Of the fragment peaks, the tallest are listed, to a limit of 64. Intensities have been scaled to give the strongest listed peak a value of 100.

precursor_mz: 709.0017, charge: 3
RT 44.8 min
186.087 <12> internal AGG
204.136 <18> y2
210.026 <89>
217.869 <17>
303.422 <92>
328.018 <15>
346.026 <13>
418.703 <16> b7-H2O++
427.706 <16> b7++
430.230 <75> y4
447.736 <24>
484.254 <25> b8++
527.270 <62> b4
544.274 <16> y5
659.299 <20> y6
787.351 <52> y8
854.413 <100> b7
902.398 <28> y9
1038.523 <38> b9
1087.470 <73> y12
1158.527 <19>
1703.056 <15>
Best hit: NRQQPTELAGGADGADNPEGK
Confidence: 99%
Could also be: none
Modified residues: none
Elemental formula: C85H137N29O35
Theoretical neutral mass: 2123.9832 Da
Mass error: +0.0 ppm
Explained intensity: 66%
Cleavages seen: 10 of 20
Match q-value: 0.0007
Protein: AAA+ ATPase domain-containing protein (Dvir\GJ23507, B4LWT4)
Location: 8-28
Taxon: Drosophila virilis
Observed mass: 2123.983 Da
Order not shown by the fragments: N1-Q4, P5-E7, G10-A12, G14-A15, P18-E19, G20-K21

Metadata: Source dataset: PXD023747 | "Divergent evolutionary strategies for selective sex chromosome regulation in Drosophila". Sample source (organism): Drosophila virilis. Sample conditions: treatment: FLAG pull-down of MSL2vir-FLAG; extract: anti-FLAG affinity purification, on-bead tryptic digest. Cleaved with trypsin. Fragmentation was carried out by HCD, with Q Exactive HF as the instrument.